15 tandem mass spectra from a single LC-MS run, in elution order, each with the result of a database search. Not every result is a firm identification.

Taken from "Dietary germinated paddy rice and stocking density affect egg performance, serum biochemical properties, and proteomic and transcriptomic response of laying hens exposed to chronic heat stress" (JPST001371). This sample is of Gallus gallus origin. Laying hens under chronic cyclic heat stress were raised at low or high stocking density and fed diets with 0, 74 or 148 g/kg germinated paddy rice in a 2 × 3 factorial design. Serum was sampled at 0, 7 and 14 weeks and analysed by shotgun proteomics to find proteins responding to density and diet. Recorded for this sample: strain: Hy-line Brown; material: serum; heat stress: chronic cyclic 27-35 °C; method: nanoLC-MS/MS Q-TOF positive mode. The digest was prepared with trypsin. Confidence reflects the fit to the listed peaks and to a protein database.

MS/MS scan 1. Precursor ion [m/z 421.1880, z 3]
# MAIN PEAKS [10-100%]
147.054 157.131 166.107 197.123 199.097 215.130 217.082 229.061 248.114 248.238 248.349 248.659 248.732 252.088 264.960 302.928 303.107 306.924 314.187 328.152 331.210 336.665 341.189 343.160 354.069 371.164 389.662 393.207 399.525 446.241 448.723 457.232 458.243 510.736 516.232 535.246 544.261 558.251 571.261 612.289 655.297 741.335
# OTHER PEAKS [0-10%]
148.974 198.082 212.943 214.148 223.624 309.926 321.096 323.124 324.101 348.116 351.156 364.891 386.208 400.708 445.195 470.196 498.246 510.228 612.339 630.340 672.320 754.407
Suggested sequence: C[+71.0371]C[+71.0371]QLPEDRR
Match confidence: high, 90%
Other candidates: n/a
Ion assignments: 336.665 = y5++; 331.210 = y2; 655.297 = y5-NH3; 328.152 = y5-NH3++; 147.054 = a1; 457.232 = y7++; 544.261 = y8++; 166.107 = y2++; 446.241 = y3; 393.207 = y6++; 558.251 = y4-NH3; 448.723 = y7-NH3++; 314.187 = y2-NH3; 535.246 = y8-H2O++; 223.624 = y3++; 321.096 = a2; 672.320 = y5

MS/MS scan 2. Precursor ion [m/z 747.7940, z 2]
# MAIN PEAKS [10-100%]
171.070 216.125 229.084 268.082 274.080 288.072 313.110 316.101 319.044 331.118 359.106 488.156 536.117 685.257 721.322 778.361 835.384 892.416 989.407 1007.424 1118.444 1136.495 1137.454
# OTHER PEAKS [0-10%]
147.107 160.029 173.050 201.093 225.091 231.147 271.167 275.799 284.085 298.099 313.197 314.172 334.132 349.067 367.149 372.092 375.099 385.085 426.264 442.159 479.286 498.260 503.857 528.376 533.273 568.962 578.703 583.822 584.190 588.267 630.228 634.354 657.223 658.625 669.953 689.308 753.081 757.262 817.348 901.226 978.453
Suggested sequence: GDDAEDGGGSTALC[+71.0371]R
Match confidence: high, 90%
Other candidates: n/a
Ion assignments: 288.072 = b3; 892.416 = y9; 1007.424 = y10; 835.384 = y8; 1118.444 = y11-H2O; 359.106 = b4; 316.101 = int. DAE; 488.156 = b5; 1136.495 = y11; 721.322 = y6; 331.118 = a4; 778.361 = y7; 989.407 = y10-H2O; 173.050 = b2; 298.099 = int. DAE-H2O; 817.348 = y8-H2O; 533.273 = y4

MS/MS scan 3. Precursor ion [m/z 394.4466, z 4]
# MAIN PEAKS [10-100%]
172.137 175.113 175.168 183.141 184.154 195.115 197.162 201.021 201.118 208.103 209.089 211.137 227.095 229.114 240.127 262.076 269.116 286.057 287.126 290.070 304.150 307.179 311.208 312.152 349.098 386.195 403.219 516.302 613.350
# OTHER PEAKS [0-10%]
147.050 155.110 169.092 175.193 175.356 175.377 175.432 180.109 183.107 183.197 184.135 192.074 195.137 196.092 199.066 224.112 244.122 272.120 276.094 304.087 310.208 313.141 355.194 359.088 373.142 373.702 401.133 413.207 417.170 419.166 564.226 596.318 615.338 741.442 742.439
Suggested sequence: IKDC[+71.0371]C[+71.0371]EKPIVER
Match confidence: high, 90%
Other candidates: n/a
Ion assignments: 175.113 = y1; 613.350 = y5; 403.219 = y3; 304.150 = y2; 183.141 = int. PI-CO; 287.126 = y2-NH3; 516.302 = y4; 201.118 = int. VE-CO; 211.137 = int. PI; 386.195 = y3-NH3; 262.076 = int. DC[+71.0371]-CO; 290.070 = int. DC[+71.0371]; 307.179 = y5++; 229.114 = int. VE; 596.318 = y5-NH3; 244.122 = int. KD; 304.087 = int. C[+71.0371]E; 276.094 = int. C[+71.0371]E-CO; 310.208 = int. PIV; 355.194 = int. EKP; 741.442 = y6

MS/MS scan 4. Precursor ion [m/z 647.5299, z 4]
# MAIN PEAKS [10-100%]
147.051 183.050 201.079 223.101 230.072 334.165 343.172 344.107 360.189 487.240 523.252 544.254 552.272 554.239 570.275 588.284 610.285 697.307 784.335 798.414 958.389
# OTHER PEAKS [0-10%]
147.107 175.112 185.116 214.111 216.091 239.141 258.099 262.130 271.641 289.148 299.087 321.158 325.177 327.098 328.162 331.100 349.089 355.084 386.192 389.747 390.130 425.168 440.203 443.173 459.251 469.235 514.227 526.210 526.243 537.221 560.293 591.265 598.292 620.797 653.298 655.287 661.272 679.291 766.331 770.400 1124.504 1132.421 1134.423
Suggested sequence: KQETTPINDNVSQC[+71.0371]C[+71.0371]SSSYANR
Match confidence: high, 90%
Other candidates: n/a
Ion assignments: 588.284 = b5; 784.335 = y7; 697.307 = y6; 610.285 = y5; 570.275 = b5-H2O; 360.189 = y3; 343.172 = b6++; 523.252 = y4; 798.414 = b7; 958.389 = y8; 554.239 = int. PINDN; 334.165 = b6-H2O++; 230.072 = int. ND; 344.107 = int. NDN; 487.240 = b4; 216.091 = int. SQ; 440.203 = int. PIND; 175.112 = y1; 258.099 = int. QE; 1132.421 = y9; 262.130 = y4++; 239.141 = b2-H2O; 289.148 = y2; 443.173 = int. NDNV; 469.235 = b4-H2O; 390.130 = int. SQC[+71.0371]; 386.192 = b3; 620.797 = b11++; 679.291 = y6-H2O; 1124.504 = b10-NH3; 214.111 = int. NV; 459.251 = a4; 349.089 = int. C[+71.0371]C[+71.0371]; 766.331 = y7-H2O; 325.177 = int. PIN; 560.293 = a5

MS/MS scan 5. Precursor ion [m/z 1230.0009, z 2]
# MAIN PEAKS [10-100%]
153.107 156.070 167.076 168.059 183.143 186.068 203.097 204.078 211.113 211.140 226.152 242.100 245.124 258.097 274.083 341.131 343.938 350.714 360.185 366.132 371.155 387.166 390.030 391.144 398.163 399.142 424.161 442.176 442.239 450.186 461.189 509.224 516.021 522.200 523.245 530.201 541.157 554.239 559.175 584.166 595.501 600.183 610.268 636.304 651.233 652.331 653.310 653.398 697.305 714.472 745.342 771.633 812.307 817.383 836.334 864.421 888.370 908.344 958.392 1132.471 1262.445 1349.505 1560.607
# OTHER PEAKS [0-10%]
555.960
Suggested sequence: QETTPINDNVSQC[+71.0371]C[+71.0371]SSSYANR
Match confidence: high, 90%
Other candidates: n/a
Ion assignments: 442.176 = b4-H2O; 958.392 = y8; 360.185 = y3; 258.097 = b2; 697.305 = y6; 523.245 = y4; 652.331 = b6-H2O; 610.268 = y5; 341.131 = b3-H2O; 653.310 = b6-NH3; 1560.607 = y13

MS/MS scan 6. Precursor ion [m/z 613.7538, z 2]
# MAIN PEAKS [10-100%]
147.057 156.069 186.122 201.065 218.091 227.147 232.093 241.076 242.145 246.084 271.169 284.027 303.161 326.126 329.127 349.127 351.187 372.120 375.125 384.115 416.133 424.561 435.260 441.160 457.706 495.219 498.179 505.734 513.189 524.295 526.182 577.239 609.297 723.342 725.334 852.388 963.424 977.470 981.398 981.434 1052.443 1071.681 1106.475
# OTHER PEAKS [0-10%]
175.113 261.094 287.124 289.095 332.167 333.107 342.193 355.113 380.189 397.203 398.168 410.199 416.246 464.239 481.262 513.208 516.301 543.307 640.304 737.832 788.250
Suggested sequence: C[+71.0371]AEENC[+71.0371]FIR
Match confidence: high, 90%
Other candidates: n/a
Ion assignments: 218.091 = a2; 852.388 = y6; 723.342 = y5; 375.125 = b3; 1052.443 = y8; 435.260 = y3; 981.434 = y7; 147.057 = a1; 609.297 = y4; 963.424 = y7-H2O; 246.084 = b2; 271.169 = y2-NH3; 175.113 = y1

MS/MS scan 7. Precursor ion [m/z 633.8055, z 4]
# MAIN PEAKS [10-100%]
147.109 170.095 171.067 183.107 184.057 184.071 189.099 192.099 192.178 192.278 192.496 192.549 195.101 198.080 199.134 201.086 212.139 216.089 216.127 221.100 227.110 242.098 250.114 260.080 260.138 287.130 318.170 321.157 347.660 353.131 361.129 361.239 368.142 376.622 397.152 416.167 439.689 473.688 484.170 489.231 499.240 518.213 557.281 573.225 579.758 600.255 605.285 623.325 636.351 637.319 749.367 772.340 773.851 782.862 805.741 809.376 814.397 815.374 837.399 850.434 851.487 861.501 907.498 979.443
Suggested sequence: C[+71.0371]LVEKGDVAFIQHSTVEENTGGK
Match confidence: high, 90%
Other candidates: n/a
Ion assignments: 260.138 = a2; 850.434 = b15++; 773.851 = y14++; 605.285 = y6; 809.376 = y15++; 815.374 = y8-H2O; 147.109 = y1; 579.758 = y11++

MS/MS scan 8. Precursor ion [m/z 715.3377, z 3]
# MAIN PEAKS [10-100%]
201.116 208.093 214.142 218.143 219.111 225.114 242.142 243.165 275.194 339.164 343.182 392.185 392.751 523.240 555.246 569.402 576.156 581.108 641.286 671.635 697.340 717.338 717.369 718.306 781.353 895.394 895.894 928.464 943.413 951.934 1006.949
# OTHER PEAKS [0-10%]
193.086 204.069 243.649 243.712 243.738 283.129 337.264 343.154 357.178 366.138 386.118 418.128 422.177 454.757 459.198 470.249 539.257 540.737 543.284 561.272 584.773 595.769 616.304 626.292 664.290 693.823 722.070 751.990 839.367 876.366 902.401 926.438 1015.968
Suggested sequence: LQLNNLRAEDTGTYYC[+71.0371]AK
Match confidence: high, 90%
Other candidates: n/a
Ion assignments: 951.934 = y16++; 242.142 = b2; 225.114 = b2-NH3; 392.185 = y3; 339.164 = int. RAE-H2O; 895.394 = y15++; 201.116 = y2-NH3; 718.306 = y5; 943.413 = y16-NH3++; 1006.949 = y17-H2O++; 218.143 = y2; 781.353 = y13++; 555.246 = y4; 1015.968 = y17++; 876.366 = y7; 357.178 = int. RAE; 626.292 = b11-NH3++

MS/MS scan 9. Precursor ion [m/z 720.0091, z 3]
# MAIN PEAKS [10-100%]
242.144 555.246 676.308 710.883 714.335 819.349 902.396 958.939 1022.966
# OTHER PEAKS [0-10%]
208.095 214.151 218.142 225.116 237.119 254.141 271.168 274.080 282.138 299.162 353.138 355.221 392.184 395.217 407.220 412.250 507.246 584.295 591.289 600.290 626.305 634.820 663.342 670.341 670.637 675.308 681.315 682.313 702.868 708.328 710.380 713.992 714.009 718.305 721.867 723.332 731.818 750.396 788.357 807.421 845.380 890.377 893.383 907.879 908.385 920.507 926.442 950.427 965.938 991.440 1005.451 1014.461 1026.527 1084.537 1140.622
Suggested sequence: LQLNNLRAEDTATYYC[+71.0371]AK
Match confidence: high, 90%
Other candidates: n/a
Ion assignments: 958.939 = y16++; 242.144 = b2; 902.396 = y15++; 714.335 = precursor-NH3+++; 555.246 = y4; 819.349 = y6; 1022.966 = y17++; 1014.461 = y17-NH3++; 392.184 = y3; 214.151 = a2; 718.305 = y5; 682.313 = y17+++; 845.380 = y14++; 225.116 = b2-NH3; 355.221 = b3; 890.377 = y7; 788.357 = y13++; 218.142 = y2; 991.440 = y8; 714.009 = precursor-H2O+++; 731.818 = y12++; 670.341 = b12++; 634.820 = b11++; 626.305 = b11-NH3++; 950.427 = y16-NH3++; 584.295 = b10++; 893.383 = y15-H2O++

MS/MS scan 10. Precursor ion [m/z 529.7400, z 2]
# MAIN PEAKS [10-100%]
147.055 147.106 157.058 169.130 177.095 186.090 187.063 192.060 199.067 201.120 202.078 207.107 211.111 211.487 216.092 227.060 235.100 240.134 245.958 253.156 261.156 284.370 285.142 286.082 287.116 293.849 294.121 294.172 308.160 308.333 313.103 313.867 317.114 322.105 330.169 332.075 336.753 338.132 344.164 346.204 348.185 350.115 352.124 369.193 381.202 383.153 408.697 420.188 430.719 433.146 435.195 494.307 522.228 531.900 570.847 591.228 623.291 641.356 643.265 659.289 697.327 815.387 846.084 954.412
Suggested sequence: NEC[+71.0371]FLSFK
Match confidence: high, 90%
Other candidates: n/a
Ion assignments: 216.092 = a2; 381.202 = y3; 294.172 = y2; 641.356 = y5; 227.060 = b2-NH3; 435.195 = int. C[+71.0371]FL; 815.387 = y6; 522.228 = int. C[+71.0371]FLS; 147.106 = y1; 330.169 = int. FLS-H2O; 348.185 = int. FLS

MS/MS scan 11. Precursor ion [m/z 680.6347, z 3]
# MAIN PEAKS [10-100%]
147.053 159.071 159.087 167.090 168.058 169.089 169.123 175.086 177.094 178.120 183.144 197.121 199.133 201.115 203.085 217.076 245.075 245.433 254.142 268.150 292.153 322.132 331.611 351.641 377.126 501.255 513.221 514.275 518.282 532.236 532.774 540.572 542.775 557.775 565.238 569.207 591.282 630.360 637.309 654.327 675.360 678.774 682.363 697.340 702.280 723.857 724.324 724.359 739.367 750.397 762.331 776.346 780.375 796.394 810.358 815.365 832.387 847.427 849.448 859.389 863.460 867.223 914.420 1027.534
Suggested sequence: MAC[+71.0371]SEGYLSIVIHDTC[+71.0371]R
Match confidence: high, 90%
Other candidates: n/a
Ion assignments: 702.280 = y5; 815.365 = y6; 832.387 = y14++; 724.359 = y12++; 914.420 = y7; 203.085 = b2; 175.086 = y2++; 565.238 = y4; 780.375 = y13-NH3++; 557.775 = y9++; 1027.534 = y8; 377.126 = b3; 351.641 = y5++; 514.275 = y8++

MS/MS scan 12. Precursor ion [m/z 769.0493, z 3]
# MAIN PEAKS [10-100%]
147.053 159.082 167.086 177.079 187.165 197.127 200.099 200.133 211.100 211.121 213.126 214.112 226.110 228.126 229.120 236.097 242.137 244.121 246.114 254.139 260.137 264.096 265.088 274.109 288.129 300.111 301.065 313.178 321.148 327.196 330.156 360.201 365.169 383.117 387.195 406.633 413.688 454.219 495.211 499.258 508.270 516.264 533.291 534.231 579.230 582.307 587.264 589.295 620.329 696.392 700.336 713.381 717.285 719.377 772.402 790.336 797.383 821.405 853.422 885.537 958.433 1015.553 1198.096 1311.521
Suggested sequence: C[+71.0371]LVVNLPSDSSLSVTWTREK
Match confidence: high, 90%
Other candidates: n/a
Ion assignments: 260.137 = a2; 288.129 = b2; 387.195 = b3; 313.178 = int. VVN; 327.196 = int. VNL; 300.111 = int. PSD; 533.291 = y4; 582.307 = b5-H2O; 853.422 = y15++; 147.053 = a1; 713.381 = b6; 516.264 = y4-NH3; 719.377 = y5

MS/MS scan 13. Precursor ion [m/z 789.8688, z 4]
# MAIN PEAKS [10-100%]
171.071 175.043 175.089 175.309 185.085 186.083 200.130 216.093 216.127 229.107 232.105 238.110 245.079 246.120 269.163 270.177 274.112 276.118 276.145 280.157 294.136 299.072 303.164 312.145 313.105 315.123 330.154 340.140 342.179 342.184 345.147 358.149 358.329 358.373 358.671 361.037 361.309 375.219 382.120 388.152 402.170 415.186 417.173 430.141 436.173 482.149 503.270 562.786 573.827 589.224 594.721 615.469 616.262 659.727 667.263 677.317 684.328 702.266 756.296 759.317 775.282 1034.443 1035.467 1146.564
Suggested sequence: C[+71.0371]VANEDAPEC[+71.0371]SKPLPSIILDEIC[+71.0371]QVEK
Match confidence: high, 90%
Other candidates: n/a
Ion assignments: 358.149 = int. LDE; 246.120 = a2; 274.112 = b2; 677.317 = y5; 345.147 = b3; 402.170 = int. C[+71.0371]QV; 417.173 = int. EIC[+71.0371]; 430.141 = int. ANED; 340.140 = int. LDE-H2O; 375.219 = y3; 616.262 = int. PEC[+71.0371]SK; 330.154 = y5-H2O++; 503.270 = y4; 756.296 = b7-H2O; 315.123 = int. ANE; 276.145 = y2; 1034.443 = y8

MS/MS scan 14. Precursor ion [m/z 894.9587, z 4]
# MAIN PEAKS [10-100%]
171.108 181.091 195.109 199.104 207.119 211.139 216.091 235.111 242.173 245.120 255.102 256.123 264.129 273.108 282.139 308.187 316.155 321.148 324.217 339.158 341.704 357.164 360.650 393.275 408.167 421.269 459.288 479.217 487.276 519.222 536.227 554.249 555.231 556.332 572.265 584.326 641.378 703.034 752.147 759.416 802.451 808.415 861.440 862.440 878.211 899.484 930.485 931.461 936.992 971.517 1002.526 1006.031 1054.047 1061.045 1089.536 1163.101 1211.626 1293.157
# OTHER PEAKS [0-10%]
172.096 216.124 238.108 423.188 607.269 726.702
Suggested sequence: NTGPTTPPLIYPFAPHPEELSLSRVTLSC[+71.0371]LVR
Match confidence: high, 90%
Other candidates: n/a
Ion assignments: 1002.526 = y26+++; 936.992 = y16++; 421.269 = int. PPLI; 308.187 = int. PPL; 324.217 = int. PLI; 216.091 = b2; 1054.047 = y18++; 584.326 = int. PPLIY; 1211.626 = y21++; 245.120 = a3; 862.440 = y22+++; 316.155 = y5-NH3++; 487.276 = int. PLIY; 1293.157 = y22++; 554.249 = b6-H2O; 572.265 = b6; 357.164 = int. TGPT; 861.440 = b9-H2O; 1163.101 = y20++; 255.102 = b3-H2O; 479.217 = int. YPFA; 256.123 = int. TGP; 703.034 = y18+++; 273.108 = b3; 555.231 = b6-NH3; 726.702 = y19+++

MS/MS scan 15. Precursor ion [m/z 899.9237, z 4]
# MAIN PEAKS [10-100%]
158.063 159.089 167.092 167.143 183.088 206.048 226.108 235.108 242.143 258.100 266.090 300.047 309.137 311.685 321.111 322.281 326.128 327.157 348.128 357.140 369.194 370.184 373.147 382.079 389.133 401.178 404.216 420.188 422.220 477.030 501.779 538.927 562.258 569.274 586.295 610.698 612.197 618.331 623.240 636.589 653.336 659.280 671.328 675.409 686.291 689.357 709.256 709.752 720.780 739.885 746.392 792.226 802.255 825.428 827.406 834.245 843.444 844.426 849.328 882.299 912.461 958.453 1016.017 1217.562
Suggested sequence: GAIEWEGIESGSVEQAVAKFFSASC[+71.0371]VPGATIEQK
Match confidence: low, 60%
Other candidates: n/a
Ion assignments: 843.444 = y8; 422.220 = y8++; 327.157 = int. PGAT; 689.357 = y6; 746.392 = y7; 569.274 = int. PGATIE; 159.089 = imm W; 825.428 = y8-H2O; 686.291 = b6; 671.328 = y6-H2O; 618.331 = y5; 242.143 = b3; 404.216 = y3; 373.147 = int. WEG